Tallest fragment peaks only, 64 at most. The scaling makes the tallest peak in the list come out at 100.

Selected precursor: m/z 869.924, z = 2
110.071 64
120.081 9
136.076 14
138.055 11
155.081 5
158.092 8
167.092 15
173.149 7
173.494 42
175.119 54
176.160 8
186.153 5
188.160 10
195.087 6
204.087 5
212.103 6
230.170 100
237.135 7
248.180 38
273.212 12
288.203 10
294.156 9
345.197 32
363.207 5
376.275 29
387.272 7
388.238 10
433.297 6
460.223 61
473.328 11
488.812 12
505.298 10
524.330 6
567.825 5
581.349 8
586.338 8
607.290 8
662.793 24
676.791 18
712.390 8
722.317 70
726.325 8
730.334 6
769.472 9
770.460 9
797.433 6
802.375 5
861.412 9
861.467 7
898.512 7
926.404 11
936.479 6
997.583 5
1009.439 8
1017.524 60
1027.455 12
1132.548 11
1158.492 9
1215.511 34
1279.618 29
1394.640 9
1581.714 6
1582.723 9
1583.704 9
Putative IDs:
1) [+229.1629]-DDFDFGTMGHVIR 99%
Modified residues: a TMT 6/10/11-plex tag on the N-terminus
Molecular formula: C74[13C]4H116N19[15N]O23S
Calculated monoisotopic mass: 1737.8347 Da
Intensity explained: 66%
Bonds covered: 11 of 12
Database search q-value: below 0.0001
Peaks accounted for:
110.071 64 imm(H)
120.081 9 imm(F)
136.076 14 ?
138.055 11 ?
155.081 5 ?
158.092 8 y1-NH3
167.092 15 internal GH-CO
173.149 7 ?
173.494 42 ?
175.119 54 y1
176.160 8 ?
186.153 5 ?
188.160 10 ?
195.087 6 internal GH
204.087 5 ?
212.103 6 ?
230.170 100 cleaved tag
237.135 7 internal HV
248.180 38 ?
273.212 12 ?
288.203 10 y2
294.156 9 internal GHV
345.197 32 b1
363.207 5 ?
376.275 29 ?
387.272 7 y3
388.238 10 ?
433.297 6 ?
460.223 61 b2
473.328 11 ?
488.812 12 ?
505.298 10 ?
524.330 6 y4
567.825 5 ?
581.349 8 y5
586.338 8 ?
607.290 8 b3
662.793 24 ?
676.791 18 b10++
712.390 8 y6
722.317 70 b4
726.325 8 b11++
730.334 6 ?
769.472 9 ?
770.460 9 ?
797.433 6 ?
802.375 5 ?
861.412 9 prec-NH3++
861.467 7 ?
898.512 7 ?
926.404 11 b6
936.479 6 ?
997.583 5 ?
1009.439 8 b7-H2O
1017.524 60 y9
1027.455 12 b7
1132.548 11 y10
1158.492 9 b8
1215.511 34 b9
1279.618 29 y11
1394.640 9 y12
1581.714 6 ?
1582.723 9 ?
1583.704 9 ?

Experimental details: The analysed material came from Sus scrofa domesticus. Sample details: strain: Large White; material: myocardial tissue. Peptides were generated by digestion with trypsin. Mass spectrometer Orbitrap Fusion, fragmentation HCD.